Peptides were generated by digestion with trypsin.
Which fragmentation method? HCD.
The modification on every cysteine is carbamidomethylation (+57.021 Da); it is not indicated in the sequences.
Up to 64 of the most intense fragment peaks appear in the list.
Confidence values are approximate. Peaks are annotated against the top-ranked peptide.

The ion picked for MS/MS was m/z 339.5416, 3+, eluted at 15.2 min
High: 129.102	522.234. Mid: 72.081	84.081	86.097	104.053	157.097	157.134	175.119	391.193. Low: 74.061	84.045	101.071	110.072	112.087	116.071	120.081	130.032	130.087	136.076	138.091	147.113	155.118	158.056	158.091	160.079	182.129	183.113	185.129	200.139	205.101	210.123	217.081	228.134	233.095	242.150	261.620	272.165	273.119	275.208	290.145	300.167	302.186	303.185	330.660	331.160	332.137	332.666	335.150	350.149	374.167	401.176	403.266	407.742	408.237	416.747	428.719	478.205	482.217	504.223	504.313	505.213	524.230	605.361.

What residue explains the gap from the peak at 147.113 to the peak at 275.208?
The peaks are 128.095 apart, matching lysine (K) with residue mass 128.095.

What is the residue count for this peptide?
Residue count: 10.

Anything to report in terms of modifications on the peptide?
Negative.

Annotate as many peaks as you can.
147.113	y1 +K
74.061	y1(2+)
275.208	y2 +K
403.266	y4 +GA
504.313	y5 +T
605.361	y6 +T
303.185	y6(2+)
416.747	y8(2+) +QV
185.129	b2 +AI
129.102	y1-H2O
130.087	y1-NH3
407.742	y8-H2O(2+)
408.237	y8-NH3(2+)
157.134	a2
331.160	int(TTGA)
72.081	immonium V
84.045	immonium Q-NH3
84.081	immonium K-NH3
86.097	immonium L/I
101.071	immonium Q

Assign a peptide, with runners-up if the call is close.
AIQVTTGAKK [0.99]

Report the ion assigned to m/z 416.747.
m/z 416.747 is labelled y8(2+), which refers to the last 8 residues (QVTTGAKK), charge 2+.

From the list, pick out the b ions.
b2.

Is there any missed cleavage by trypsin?
1 (after K9).